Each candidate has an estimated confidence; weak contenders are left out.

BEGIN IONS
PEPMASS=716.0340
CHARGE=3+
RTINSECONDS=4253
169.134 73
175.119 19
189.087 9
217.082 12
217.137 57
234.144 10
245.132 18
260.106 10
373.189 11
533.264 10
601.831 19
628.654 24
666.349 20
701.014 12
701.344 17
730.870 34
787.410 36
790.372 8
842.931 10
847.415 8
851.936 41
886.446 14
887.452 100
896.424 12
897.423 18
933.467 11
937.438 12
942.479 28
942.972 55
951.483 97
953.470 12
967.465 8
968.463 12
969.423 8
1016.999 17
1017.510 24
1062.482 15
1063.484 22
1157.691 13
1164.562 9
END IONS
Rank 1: LMQAEIEELRASLEQTER (confidence 99%)
PTMs: none
Molecular formula: C89H152N26O33S
Theoretical neutral mass: 2145.0736 Da
Matched intensity: 65%
Cleavages seen: 11 of 17
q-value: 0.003
Stretches of unproven order: L9-R10, A11-E14, Q15-E17
Fragment assignments: 175.12 -> y1, 217.14 -> a2, 245.13 -> b2, 260.11 -> MQ internal, 373.19 -> b3, 533.26 -> y4, 601.83 -> y10 2+, 666.35 -> y11 2+, 730.87 -> y12 2+, 787.41 -> y13 2+, 842.93 -> y14-H2O 2+, 851.94 -> y14 2+, 887.45 -> y15 2+, 933.47 -> y8, 942.48 -> y16-H2O 2+, 942.97 -> y16-NH3 2+, 951.48 -> y16 2+, 1017.00 -> y17 2+, 1017.51 -> y17 2+ 13C

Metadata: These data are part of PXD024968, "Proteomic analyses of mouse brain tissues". In terms of species, the sample is from Mus musculus. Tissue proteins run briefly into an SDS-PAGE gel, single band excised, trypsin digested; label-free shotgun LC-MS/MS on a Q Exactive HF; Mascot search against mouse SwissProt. The peptides come from proteins digested with trypsin. How were the spectra acquired? On Q Exactive HF, using HCD.